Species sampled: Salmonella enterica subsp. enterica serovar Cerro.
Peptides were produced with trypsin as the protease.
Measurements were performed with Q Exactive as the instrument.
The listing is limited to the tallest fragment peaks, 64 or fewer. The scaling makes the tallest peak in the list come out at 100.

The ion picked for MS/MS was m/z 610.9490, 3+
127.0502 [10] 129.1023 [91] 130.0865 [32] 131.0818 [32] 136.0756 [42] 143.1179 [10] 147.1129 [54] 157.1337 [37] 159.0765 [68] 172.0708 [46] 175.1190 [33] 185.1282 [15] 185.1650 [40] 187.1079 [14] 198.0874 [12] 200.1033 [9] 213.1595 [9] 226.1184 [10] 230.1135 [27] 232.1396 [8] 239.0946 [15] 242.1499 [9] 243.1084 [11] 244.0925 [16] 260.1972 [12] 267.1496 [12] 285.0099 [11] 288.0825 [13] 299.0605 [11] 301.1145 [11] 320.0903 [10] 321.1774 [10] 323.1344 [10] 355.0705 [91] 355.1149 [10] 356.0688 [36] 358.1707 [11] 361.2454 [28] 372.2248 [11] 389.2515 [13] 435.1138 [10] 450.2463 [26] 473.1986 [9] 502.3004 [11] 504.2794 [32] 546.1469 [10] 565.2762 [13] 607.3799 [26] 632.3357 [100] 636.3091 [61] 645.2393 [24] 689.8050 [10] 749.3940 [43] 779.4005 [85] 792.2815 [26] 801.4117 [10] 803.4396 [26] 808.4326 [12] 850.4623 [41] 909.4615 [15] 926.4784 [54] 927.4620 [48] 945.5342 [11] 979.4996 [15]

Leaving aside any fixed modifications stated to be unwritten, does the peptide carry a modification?
Yes: oxidation on M8.

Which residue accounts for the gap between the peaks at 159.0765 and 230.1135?
A difference of 71.0370 is observed; it matches alanine (A), residue mass 71.0371.

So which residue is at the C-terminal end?
K, that is, lysine.

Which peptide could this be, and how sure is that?
TGAQDGDM[Oxidation]IFFGADNKK (confidence 99%)

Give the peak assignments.
y1-18 (129.1023); y1-17 (130.0865); a2 (131.0818); y1 (147.1129); b2 (159.0765); b3 (230.1135); internal GAD (244.0925); internal DGD (288.0825); internal QDG (301.1145); internal GDM[Oxidation] (320.0903); b4 (358.1707); y3-17 (372.2248); y3 (389.2515); b5 (473.1986); y4 (504.2794); y6 (632.3357); b7 (645.2393); y7 (779.4005); b8 (792.2815); y8 (926.4784)

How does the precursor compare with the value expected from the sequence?
The error is -0.1 ppm relative to the theoretical m/z of 610.9491.

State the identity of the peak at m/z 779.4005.
The peak at m/z 779.4005 is y7: the last 7 residues (FGADNKK), charge 1+.

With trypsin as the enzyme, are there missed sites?
Yes; the enzyme missed 1, after K16.